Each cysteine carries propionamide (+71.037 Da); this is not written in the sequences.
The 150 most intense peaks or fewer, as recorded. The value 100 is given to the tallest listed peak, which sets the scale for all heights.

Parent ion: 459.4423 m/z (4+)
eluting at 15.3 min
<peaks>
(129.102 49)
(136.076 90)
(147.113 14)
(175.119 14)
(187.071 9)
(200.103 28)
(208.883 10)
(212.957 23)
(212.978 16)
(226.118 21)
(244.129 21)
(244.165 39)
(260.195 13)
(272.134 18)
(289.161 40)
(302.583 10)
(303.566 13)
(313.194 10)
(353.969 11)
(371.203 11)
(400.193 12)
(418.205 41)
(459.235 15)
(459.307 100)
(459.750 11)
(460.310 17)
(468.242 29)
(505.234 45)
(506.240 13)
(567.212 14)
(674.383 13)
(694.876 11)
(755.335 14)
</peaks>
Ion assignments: Y immonium (136.076) | y4 (505.234) | y3 (418.205) | y2 (289.161) | b2-18 (226.118) | b2 (244.129) | y2-17 (272.134) | y1 (175.119) | y6 (755.335) | y4 M+1 (506.240) | y3-18 (400.193)
Peptide: DKMM[+15.9949]NGSHYSYSENR, uncertain, 50% or DKM[+15.9949]MNGSHYSYSENR, outside chance, 35%
These differ only in where the modification sits.
Protein's organism: Bos taurus

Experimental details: Sample organism: Bos taurus. The proteins had been digested by trypsin. Which instrument? Q Exactive HF.